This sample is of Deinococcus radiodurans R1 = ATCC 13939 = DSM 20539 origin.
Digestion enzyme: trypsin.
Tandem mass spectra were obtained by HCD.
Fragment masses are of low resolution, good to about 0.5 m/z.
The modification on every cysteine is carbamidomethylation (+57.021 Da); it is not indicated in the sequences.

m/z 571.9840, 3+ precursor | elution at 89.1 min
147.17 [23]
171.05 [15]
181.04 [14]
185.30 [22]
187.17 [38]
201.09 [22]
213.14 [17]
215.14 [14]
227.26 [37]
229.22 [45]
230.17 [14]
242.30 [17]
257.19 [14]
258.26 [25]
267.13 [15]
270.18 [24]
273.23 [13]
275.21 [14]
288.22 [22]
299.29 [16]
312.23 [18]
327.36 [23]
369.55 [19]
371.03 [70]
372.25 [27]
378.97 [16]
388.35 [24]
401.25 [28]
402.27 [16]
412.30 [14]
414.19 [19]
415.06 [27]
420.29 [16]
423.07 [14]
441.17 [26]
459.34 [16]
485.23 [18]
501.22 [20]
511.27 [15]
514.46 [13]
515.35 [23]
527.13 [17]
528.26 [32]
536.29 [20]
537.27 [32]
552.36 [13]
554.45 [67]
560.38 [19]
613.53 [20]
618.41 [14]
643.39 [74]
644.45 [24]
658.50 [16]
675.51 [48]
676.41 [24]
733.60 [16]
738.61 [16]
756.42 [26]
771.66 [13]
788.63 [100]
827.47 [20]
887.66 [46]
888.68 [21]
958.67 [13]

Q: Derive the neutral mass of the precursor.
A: Take the m/z, subtract 1.00728, multiply what remains by 3, and you get 1712.930 Da.

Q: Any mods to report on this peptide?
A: No, none to report.

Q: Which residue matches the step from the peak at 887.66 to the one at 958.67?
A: The residue mass of alanine (A) is 71.04, which matches the gap of 71.01.

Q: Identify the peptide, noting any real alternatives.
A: QEISGQLAVLDTALQK
Probability correct: 99%
Close rivals: none in contention

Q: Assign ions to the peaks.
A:
mz,ion
788.63,y7
643.39,b6
675.51,y6
887.66,y8
756.42,b7
258.26,b2 or y2-NH3
388.35,y3
644.45,b6 isotope
676.41,y6 isotope
147.17,y1
515.35,b5
888.68,y8 isotope
827.47,b8
560.38,y5
459.34,y4
275.21,y2
958.67,y9

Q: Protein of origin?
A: Uncharacterized protein (DR_B0089, Q9RZN4), residues 57 to 72.